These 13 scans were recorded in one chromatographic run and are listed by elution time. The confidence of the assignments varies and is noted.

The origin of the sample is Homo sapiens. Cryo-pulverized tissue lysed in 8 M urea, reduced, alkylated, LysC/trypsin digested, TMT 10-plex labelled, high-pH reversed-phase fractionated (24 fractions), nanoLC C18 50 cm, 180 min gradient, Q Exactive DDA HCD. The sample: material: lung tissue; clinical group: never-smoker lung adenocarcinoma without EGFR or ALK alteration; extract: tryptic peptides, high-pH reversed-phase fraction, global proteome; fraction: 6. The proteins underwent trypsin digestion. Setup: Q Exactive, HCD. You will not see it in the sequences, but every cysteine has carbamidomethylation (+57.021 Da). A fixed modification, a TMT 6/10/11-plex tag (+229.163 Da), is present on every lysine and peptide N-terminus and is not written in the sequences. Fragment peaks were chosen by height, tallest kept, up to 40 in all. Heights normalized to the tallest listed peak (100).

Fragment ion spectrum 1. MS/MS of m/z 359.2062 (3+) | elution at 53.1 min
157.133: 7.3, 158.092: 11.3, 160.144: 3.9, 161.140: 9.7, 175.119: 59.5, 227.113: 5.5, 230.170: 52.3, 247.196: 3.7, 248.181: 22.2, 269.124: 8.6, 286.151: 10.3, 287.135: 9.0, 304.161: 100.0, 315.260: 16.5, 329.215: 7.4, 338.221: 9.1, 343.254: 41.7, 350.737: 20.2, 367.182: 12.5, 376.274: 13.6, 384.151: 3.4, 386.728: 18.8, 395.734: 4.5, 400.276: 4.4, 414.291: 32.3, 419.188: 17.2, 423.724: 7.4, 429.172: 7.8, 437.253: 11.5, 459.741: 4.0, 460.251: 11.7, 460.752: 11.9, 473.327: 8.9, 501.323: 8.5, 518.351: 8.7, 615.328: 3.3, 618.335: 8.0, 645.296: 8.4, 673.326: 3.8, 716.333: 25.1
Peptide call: IASRDER
ID confidence: 95%
Alternatives: -
Mods: only the fixed ones | Precursor mass error: -1.6 ppm | Share of listed intensity explained: 69% | Cleavages seen: 6 of 6 | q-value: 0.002 | Precursor neutral mass: 1074.597 Da
Assigned peaks:
- y1 +R, 175.119
- y2 +E, 304.161
- y3 +D, 419.188
- y6²⁺ +ASR, 367.182
- b1 +I, 343.254
- b2 +A, 414.291
- b3 +S, 501.323
- b4²⁺ +R, 329.215
- b5²⁺ +D, 386.728
- y1-NH3, 158.092
- y2-H2O, 286.151
- y2-NH3, 287.135
- y5-NH3, 645.296
- y6-NH3, 716.333
- a1, 315.260
- a3, 473.327
- tag ion, 230.170

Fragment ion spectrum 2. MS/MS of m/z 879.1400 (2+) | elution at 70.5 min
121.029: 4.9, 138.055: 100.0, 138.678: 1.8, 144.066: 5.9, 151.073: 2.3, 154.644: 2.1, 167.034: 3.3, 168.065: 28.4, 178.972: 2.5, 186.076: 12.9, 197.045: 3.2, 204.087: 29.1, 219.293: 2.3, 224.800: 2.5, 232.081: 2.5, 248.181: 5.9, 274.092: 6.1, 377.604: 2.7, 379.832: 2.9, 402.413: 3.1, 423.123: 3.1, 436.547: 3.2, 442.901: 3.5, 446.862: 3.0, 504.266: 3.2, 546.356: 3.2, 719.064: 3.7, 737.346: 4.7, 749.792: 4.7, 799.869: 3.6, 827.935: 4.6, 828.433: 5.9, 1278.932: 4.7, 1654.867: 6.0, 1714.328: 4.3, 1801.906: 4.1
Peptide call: unknown
Precursor neutral mass: 1756.265 Da

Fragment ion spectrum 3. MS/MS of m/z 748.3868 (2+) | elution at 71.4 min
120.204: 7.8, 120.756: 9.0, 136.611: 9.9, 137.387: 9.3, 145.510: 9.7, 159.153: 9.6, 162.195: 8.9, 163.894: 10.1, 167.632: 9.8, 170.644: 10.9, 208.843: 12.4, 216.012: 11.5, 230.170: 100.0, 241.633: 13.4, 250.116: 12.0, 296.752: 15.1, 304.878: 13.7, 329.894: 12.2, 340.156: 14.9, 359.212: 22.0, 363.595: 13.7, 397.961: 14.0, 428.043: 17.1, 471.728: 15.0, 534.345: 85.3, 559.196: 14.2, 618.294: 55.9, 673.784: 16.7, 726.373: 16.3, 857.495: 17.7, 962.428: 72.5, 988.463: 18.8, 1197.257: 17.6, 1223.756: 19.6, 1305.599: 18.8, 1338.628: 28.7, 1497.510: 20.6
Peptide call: EGSDATGDGTK
ID confidence: 30%
Alternatives: other (confidence 70%)
Precursor neutral mass: 1494.759 Da
Assigned peaks:
- y3 +GTK, 534.345
- b1 +E, 359.212
- b4 +GSD, 618.294
- b8, 962.428
- tag ion, 230.170

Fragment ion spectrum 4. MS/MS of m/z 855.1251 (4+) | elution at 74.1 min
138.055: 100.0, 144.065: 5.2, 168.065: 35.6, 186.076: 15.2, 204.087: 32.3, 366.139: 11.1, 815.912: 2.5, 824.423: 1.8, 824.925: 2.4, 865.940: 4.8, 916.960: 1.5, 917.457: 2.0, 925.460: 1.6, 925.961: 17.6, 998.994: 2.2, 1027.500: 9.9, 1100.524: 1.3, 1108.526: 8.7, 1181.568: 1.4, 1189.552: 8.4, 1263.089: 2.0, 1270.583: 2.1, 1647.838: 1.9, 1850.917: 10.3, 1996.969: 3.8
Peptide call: unknown
Precursor neutral mass: 3416.471 Da

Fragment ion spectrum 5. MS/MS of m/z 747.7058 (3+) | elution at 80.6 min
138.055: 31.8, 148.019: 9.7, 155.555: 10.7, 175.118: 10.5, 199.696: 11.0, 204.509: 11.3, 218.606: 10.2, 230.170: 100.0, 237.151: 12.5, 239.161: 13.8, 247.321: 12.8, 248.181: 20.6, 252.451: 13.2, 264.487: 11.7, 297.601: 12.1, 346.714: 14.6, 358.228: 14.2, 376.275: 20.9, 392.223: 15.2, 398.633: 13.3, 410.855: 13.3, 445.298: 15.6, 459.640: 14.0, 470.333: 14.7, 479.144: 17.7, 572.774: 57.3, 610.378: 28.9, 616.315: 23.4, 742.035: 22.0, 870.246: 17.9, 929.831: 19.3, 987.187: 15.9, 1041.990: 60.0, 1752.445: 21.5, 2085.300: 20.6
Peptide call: not identified
Precursor neutral mass: 2240.096 Da

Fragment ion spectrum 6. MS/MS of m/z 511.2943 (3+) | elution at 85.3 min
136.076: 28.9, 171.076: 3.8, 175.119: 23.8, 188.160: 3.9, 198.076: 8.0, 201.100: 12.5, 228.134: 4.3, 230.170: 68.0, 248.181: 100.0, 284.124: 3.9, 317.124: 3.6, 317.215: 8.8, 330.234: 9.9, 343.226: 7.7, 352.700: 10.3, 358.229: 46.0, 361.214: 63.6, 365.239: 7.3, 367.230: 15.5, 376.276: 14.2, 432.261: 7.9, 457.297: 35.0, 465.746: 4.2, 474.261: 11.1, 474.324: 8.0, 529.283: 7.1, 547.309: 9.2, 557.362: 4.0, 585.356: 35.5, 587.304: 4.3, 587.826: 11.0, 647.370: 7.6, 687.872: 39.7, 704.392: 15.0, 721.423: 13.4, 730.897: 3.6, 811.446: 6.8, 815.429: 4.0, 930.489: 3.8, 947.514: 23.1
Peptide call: unknown
Precursor neutral mass: 1530.861 Da

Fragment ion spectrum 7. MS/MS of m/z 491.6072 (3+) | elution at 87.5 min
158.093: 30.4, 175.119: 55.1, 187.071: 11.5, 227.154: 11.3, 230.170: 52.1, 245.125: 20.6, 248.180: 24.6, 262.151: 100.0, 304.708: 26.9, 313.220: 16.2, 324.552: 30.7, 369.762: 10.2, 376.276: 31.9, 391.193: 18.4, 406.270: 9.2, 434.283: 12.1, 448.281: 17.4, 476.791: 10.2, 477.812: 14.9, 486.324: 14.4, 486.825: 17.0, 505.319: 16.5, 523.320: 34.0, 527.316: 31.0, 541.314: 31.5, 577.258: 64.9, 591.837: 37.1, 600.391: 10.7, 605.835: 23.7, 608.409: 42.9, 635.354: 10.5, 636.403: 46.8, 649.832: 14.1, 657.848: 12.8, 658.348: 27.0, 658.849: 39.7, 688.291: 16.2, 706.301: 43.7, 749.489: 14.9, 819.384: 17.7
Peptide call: unidentified
Precursor neutral mass: 1471.800 Da

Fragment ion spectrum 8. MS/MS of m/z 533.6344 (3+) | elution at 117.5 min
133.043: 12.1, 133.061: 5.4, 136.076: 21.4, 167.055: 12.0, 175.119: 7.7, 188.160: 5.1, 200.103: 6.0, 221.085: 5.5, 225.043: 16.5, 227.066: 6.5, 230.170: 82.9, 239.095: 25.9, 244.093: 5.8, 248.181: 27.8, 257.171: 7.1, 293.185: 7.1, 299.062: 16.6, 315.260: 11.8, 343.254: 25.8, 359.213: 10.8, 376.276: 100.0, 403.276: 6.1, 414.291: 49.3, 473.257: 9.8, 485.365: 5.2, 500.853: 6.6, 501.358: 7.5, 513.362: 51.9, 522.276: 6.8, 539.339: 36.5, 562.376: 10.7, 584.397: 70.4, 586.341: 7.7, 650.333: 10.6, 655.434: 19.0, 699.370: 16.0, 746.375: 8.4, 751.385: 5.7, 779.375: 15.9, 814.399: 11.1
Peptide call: EYQELMSLK
ID confidence: 60%
Alternatives: other (confidence 40%)
Precursor neutral mass: 1597.881 Da
Assigned peaks:
- y1 +K, 376.276
- b1 +E, 359.213
- b2 +Y, 522.276
- b3 +Q, 650.333
- b4 +E, 779.375
- a4, 751.385
- imm Y, 136.076
- tag ion, 230.170

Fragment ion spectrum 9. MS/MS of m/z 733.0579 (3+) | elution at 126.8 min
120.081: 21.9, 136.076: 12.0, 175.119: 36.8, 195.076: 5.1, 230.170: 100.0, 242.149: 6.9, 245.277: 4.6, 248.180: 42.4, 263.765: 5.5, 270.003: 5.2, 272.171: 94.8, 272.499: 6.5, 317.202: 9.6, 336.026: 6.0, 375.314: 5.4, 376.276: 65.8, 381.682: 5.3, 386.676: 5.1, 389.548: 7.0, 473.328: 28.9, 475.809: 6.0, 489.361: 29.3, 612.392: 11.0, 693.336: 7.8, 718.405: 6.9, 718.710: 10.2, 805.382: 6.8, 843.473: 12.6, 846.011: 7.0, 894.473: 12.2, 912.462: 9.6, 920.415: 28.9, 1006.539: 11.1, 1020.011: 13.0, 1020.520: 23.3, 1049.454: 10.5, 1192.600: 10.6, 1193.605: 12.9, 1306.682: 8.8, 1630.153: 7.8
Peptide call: unidentified
Precursor neutral mass: 2196.152 Da

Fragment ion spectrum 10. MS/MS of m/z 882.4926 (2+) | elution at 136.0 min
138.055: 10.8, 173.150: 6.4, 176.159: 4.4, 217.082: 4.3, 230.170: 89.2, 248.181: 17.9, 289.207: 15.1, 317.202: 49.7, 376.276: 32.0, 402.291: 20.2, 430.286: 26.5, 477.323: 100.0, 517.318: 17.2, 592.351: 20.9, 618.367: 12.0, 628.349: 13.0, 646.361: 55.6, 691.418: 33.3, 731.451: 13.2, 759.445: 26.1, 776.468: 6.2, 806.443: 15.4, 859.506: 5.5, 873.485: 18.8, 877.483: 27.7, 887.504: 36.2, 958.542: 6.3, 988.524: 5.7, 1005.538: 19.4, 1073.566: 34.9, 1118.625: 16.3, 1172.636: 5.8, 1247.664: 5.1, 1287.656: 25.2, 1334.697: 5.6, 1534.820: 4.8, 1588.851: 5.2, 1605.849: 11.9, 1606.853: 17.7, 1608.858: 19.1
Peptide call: SISELQADVDTK
ID confidence: 99%
Alternatives: -
Mods: only the fixed ones | Precursor mass error: -0.7 ppm | Share of listed intensity explained: 88% | Cleavages seen: 11 of 11 | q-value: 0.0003 | Precursor neutral mass: 1762.971 Da
Assigned peaks:
- y1 +K, 376.276
- y2 +T, 477.323
- y3 +D, 592.351
- y4 +V, 691.418
- y5 +D, 806.443
- y6 +A, 877.483
- y7 +Q, 1005.538
- y8 +L, 1118.625
- y9 +E, 1247.664
- y10 +S, 1334.697
- b1 +S, 317.202
- b2 +I, 430.286
- b3 +S, 517.318
- b4 +E, 646.361
- b5 +L, 759.445
- b6 +Q, 887.504
- b7 +A, 958.542
- b8 +D, 1073.566
- b9 +V, 1172.636
- b10 +D, 1287.656
- y7-NH3, 988.524
- b4-H2O, 628.349
- a1, 289.207
- a2, 402.291
- a4, 618.367
- a5, 731.451
- a6, 859.506
- p-H2O²⁺, 873.485
- internal SE, 217.082
- tag ion, 230.170

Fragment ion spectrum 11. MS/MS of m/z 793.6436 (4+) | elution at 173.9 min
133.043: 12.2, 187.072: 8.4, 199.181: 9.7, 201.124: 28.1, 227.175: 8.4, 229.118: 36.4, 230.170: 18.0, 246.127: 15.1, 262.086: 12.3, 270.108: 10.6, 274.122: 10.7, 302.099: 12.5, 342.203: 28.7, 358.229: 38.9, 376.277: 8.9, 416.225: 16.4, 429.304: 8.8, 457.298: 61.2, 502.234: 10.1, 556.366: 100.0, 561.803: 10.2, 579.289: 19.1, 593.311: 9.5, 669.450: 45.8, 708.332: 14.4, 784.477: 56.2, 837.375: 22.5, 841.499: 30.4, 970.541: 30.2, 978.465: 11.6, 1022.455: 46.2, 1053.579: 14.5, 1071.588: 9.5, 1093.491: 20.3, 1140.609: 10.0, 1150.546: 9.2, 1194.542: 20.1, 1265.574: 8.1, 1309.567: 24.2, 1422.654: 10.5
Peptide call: QVVIDGETCLLDILDTAGQEEYSAM[+15.9949]R
ID confidence: 90%
Alternatives: -
Mods: oxidation on M25 | Precursor mass error: +4.4 ppm | Share of listed intensity explained: 91% | Cleavages seen: 8 of 25 | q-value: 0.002 | Precursor neutral mass: 3170.545 Da
Assigned peaks:
- y21²⁺, 1194.542
- b1 +Q, 358.229
- b2 +V, 457.298
- b3 +V, 556.366
- b4 +I, 669.450
- b5 +D, 784.477
- b6 +G, 841.499
- b7 +E, 970.541
- b8 +T, 1071.588
- y4-CH4SO, 416.225
- y5-CH4SO, 579.289
- y6-CH4SO, 708.332
- y7-CH4SO, 837.375
- y9-CH4SO, 1022.455
- y10-CH4SO, 1093.491
- y12-CH4SO, 1309.567
- y13-CH4SO, 1422.654
- b8-H2O, 1053.579
- a2, 429.304
- internal GE, 187.072
- internal LL-CO, 199.181
- internal ID-CO, 201.124
- internal LL, 227.175
- internal ID, 229.118
- internal CL-CO, 246.127
- internal TC, 262.086
- internal CL, 274.122
- internal DGE, 302.099
- internal LLD, 342.203
- internal CLLD, 502.234
- imm C(cam), 133.043
- tag ion, 230.170

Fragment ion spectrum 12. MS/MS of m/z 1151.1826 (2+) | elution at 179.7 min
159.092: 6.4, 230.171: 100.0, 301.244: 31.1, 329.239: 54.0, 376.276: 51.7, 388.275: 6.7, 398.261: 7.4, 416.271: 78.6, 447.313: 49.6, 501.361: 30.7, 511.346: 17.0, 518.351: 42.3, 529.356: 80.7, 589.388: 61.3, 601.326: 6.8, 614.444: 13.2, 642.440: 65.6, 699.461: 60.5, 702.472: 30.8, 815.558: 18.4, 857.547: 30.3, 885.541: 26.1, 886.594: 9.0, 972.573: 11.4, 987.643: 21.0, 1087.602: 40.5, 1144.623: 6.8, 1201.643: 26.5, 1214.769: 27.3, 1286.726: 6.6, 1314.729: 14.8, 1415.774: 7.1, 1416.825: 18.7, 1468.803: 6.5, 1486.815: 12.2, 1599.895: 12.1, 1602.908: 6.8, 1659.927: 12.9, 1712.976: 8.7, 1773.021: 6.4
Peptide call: VSLLGWSDGGITALIAAAK
ID confidence: 99%
Alternatives: -
Mods: only the fixed ones | Precursor mass error: -0.1 ppm | Share of listed intensity explained: 99% | Cleavages seen: 18 of 18 | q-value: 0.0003 | Precursor neutral mass: 2300.351 Da
Assigned peaks:
- y1 +K, 376.276
- y2 +A, 447.313
- y3 +A, 518.351
- y4 +A, 589.388
- y5 +I, 702.472
- y6 +L, 815.558
- y7 +A, 886.594
- y8 +T, 987.643
- y11 +GGI, 1214.769
- y13 +SD, 1416.825
- y14 +W, 1602.908
- y15 +G, 1659.927
- y16 +L, 1773.021
- b1 +V, 329.239
- b2 +S, 416.271
- b3 +L, 529.356
- b4 +L, 642.440
- b5 +G, 699.461
- b6 +W, 885.541
- b7 +S, 972.573
- b8 +D, 1087.602
- b9 +G, 1144.623
- b10 +G, 1201.643
- b11 +I, 1314.729
- b12 +T, 1415.774
- b13 +A, 1486.815
- b14 +L, 1599.895
- b15 +I, 1712.976
- b2-H2O, 398.261
- b3-H2O, 511.346
- b13-H2O, 1468.803
- a1, 301.244
- a2, 388.275
- a3, 501.361
- a4, 614.444
- a6, 857.547
- a11, 1286.726
- imm W, 159.092
- tag ion, 230.171

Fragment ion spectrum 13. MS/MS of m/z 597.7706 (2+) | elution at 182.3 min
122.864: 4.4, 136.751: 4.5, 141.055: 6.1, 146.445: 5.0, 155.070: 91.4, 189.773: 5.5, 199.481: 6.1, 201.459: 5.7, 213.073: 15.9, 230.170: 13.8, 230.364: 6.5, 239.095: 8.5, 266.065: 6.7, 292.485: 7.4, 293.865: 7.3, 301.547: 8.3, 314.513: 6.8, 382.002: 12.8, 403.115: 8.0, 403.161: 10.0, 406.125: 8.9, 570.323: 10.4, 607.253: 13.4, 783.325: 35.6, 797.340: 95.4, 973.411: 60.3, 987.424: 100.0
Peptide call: no peptide assigned
Precursor neutral mass: 1193.527 Da